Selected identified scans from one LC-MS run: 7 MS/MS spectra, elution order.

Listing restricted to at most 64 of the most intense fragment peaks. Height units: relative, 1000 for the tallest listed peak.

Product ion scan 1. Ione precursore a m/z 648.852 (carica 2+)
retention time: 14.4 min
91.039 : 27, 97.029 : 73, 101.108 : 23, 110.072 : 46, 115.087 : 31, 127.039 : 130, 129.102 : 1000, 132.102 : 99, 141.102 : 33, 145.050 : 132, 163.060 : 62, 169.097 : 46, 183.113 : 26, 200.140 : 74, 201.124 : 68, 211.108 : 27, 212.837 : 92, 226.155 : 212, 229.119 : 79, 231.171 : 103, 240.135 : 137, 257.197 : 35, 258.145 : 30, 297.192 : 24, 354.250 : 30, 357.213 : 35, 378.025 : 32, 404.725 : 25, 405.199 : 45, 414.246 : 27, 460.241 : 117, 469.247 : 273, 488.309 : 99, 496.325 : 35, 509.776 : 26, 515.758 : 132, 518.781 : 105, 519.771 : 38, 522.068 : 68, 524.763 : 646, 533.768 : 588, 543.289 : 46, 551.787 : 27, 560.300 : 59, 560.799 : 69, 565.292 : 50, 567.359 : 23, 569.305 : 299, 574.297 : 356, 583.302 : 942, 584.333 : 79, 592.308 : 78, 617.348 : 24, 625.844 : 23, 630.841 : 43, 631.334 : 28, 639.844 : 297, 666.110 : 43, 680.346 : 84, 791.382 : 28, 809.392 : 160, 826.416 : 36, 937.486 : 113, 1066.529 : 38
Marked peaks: {"y1": 132.102, "y2": 231.171, "y4": 488.309, "y5": 617.348, "y9^2": 584.333, "b2": 258.145, "b3": 414.246, "b4": 543.289, "b5": 680.346, "b6": 809.392, "b6^2": 405.199, "b7": 937.486, "b7^2": 469.247, "b8": 1066.529, "b8^2": 533.768, "b9^2": 583.302, "b2-18": 240.135, "b6-18": 791.382, "b7-18^2": 460.241, "b8-18^2": 524.763, "b9-18^2": 574.297, "precursor-18^2": 639.844, "int. EV-28": 201.124, "int. EV-18": 211.108, "int. EV": 229.119, "int. KEV": 357.213, "K immonium": 101.108, "H immonium": 110.072}
Best candidate: EKREHEKEVL
ID confidence: confident

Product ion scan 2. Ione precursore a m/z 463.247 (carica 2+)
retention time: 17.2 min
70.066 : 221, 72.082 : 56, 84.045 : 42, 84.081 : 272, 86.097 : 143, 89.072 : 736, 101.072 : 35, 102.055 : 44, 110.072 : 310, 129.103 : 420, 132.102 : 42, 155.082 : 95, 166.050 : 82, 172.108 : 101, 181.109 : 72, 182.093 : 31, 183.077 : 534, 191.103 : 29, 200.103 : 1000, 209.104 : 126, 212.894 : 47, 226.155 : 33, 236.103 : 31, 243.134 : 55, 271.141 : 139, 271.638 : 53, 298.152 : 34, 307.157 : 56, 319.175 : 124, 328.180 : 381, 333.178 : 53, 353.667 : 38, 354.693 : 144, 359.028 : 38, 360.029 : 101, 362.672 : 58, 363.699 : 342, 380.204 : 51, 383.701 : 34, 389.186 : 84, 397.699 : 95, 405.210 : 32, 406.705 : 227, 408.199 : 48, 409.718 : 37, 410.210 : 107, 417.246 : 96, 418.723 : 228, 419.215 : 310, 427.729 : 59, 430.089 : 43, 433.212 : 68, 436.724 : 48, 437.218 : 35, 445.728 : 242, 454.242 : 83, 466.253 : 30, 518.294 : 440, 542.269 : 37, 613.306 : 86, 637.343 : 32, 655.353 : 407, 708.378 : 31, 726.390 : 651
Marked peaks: {"y1": 132.102, "y3": 417.246, "y4": 518.294, "y5": 655.353, "y5^2": 328.180, "y6": 726.390, "y6^2": 363.699, "y7^2": 427.729, "b2": 200.103, "b3": 271.141, "b4": 408.199, "b6^2": 333.178, "b7^2": 397.699, "y2-18": 243.134, "y5-18": 637.343, "y5-18^2": 319.175, "y6-18": 708.378, "y6-18^2": 354.693, "y7-18^2": 418.723, "y7-17^2": 419.215, "b2-18": 182.093, "b2-17": 183.077, "b7-17^2": 389.186, "a2": 172.108, "a4": 380.204, "precursor-18^2": 454.242, "int. AH-28": 181.109, "int. AH": 209.104, "int. AHTR": 466.253, "E-18 immonium": 84.045, "L/I immonium": 86.097, "Q immonium": 101.072, "E immonium": 102.055, "H immonium": 110.072}
Best candidate: AQAHTREL
ID confidence: confident

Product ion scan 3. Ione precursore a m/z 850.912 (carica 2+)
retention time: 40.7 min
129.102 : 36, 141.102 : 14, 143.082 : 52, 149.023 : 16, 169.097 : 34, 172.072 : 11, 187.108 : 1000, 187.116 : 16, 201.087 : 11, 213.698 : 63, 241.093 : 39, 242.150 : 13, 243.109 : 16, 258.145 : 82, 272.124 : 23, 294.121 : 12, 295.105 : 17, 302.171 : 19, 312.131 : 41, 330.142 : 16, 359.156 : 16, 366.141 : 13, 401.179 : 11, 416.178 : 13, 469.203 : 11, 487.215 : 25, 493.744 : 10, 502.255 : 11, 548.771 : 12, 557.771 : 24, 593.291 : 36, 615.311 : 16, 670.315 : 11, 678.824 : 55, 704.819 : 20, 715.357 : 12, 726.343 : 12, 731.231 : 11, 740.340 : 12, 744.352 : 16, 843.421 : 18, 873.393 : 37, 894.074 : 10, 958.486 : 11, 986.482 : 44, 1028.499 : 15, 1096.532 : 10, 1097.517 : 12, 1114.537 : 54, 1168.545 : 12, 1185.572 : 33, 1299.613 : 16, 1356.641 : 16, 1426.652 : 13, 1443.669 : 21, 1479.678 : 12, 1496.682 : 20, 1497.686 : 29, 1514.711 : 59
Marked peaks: {"y2": 187.108, "y3": 258.145, "b2": 143.082, "b3": 272.124, "b4": 359.156, "b5": 416.178, "b6": 487.215, "b7": 615.311, "b8": 744.352, "b9": 873.393, "b10": 986.482, "b10^2": 493.744, "b11": 1114.537, "b11^2": 557.771, "b12": 1185.572, "b12^2": 593.291, "b13": 1299.613, "b14": 1356.641, "b14^2": 678.824, "b15": 1443.669, "b16": 1514.711, "y2-18": 169.097, "b6-18": 469.203, "b8-18": 726.343, "b11-18": 1096.532, "b11-17": 1097.517, "b11-18^2": 548.771, "b12-17": 1168.545, "b14-17^2": 670.315, "b15-17": 1426.652, "b16-17": 1497.686, "a10": 958.486, "int. NG": 172.072, "int. AE": 201.087, "int. LQ": 242.150, "int. ANG": 243.109, "int. ANGS": 330.142}
Best candidate: AAESGAKEELQANGSAPA
ID confidence: confident

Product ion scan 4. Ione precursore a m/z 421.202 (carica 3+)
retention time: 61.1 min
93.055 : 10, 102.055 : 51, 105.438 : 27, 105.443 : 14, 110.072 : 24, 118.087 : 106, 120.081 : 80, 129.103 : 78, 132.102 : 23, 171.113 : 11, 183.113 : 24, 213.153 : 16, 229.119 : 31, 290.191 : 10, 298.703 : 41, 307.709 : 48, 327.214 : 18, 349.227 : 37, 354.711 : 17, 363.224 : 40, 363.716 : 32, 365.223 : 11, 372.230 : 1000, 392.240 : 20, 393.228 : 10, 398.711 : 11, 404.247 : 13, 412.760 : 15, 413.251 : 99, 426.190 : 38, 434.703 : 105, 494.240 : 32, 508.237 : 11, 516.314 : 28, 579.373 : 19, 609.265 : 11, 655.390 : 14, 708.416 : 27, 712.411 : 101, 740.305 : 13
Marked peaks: {"y1": 118.087, "b7^2": 434.703, "b8^2": 508.237, "y2-18": 229.119, "b7-17^2": 426.190, "E immonium": 102.055, "H immonium": 110.072, "F immonium": 120.081}
Best candidate: KMLNEHDFEV
ID confidence: probable

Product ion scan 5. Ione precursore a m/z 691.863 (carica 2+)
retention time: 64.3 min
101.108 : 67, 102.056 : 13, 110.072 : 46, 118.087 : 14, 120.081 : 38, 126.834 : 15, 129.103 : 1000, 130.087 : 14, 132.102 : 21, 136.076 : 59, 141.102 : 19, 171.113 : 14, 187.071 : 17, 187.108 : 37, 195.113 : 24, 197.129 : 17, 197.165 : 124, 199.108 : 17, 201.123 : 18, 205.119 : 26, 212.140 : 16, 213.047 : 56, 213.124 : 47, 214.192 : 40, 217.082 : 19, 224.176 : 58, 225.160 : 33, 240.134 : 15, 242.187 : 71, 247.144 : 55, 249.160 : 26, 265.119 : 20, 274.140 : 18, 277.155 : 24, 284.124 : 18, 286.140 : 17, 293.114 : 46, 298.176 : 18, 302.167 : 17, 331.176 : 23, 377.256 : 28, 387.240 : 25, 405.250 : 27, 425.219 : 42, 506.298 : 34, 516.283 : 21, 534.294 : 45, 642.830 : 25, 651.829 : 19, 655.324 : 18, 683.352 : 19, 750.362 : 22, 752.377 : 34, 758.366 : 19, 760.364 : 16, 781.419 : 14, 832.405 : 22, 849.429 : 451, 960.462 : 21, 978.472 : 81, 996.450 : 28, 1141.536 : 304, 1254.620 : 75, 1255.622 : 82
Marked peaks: {"y1": 118.087, "y2": 205.119, "y5": 655.324, "y6": 752.377, "y7": 849.429, "y7^2": 425.219, "y8": 978.472, "y9": 1141.536, "y10": 1254.620, "b2": 242.187, "b3": 405.250, "b4": 534.294, "y2-18": 187.108, "y7-17": 832.405, "y8-18": 960.462, "b2-18": 224.176, "b2-17": 225.160, "b3-18": 387.240, "b4-18": 516.283, "a1": 101.108, "a2": 214.192, "a3": 377.256, "a4": 506.298, "precursor-17^2": 683.352, "int. PP": 195.113, "int. IY-28": 249.160, "int. YE-28": 265.119, "int. IY": 277.155, "int. YE": 293.114, "E immonium": 102.056, "Y immonium": 136.076, "y10 13C": 1255.622}
Best candidate: KIYEPPRYMSV
ID confidence: confident

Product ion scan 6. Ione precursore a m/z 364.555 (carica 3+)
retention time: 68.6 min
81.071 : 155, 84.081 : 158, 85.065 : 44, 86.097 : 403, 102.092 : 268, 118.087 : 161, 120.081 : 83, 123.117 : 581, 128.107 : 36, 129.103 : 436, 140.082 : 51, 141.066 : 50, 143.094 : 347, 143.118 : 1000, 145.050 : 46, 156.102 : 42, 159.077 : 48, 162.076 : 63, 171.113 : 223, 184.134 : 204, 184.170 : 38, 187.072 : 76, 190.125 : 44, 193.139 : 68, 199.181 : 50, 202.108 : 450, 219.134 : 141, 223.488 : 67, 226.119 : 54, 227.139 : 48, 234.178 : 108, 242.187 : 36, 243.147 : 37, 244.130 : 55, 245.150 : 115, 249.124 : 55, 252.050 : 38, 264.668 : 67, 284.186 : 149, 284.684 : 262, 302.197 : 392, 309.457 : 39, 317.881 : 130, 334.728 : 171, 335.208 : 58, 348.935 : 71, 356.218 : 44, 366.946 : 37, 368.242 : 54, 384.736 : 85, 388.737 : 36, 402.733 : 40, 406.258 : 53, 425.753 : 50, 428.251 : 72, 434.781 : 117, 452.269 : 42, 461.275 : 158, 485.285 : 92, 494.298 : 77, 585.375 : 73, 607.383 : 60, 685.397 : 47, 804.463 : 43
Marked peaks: {"y1": 118.087, "y2": 219.134, "y4": 494.298, "y5": 607.383, "y6^2": 368.242, "y7^2": 425.753, "y8^2": 461.275, "b2": 171.113, "y8-18^2": 452.269, "a2": 143.118, "int. ADKI": 428.251, "K-17 immonium": 84.081, "L/I immonium": 86.097, "F immonium": 120.081}
Best candidate: AVADKIKFTV
ID confidence: confident

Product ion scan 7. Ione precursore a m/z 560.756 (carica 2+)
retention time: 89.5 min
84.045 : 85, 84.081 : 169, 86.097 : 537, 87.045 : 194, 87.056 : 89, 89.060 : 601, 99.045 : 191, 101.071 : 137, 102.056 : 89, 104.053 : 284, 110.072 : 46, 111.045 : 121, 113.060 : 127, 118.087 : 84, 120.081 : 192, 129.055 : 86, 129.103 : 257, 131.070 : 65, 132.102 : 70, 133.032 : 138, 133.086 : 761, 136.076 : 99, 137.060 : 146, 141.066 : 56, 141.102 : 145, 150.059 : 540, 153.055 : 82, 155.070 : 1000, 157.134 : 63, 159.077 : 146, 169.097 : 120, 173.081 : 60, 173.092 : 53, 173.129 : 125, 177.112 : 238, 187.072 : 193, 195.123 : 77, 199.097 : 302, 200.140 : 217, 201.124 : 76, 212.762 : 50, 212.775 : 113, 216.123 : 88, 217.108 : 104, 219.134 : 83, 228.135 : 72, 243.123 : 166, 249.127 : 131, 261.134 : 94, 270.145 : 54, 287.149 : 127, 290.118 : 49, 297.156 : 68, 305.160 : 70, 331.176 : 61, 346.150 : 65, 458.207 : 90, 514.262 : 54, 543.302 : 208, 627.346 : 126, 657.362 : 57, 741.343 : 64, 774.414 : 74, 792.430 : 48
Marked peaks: {"y1": 150.059, "y2": 249.127, "b2": 187.072, "b8": 741.343, "a2": 159.077, "E-18 immonium": 84.045, "L/I immonium": 86.097, "E immonium": 102.056, "M immonium": 104.053}
Best candidate: GEIDPATGMVM
ID confidence: probable

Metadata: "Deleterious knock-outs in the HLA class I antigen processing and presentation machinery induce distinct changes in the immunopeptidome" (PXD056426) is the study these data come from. The sample was sourced from Homo sapiens. The sample: strain: HAP1; material: cultured cells; extract: HLA class I immunopeptides (W6/32 immunoprecipitation). Enzyme: none (no digestion step). Instrument and fragmentation method: Q Exactive HF, HCD.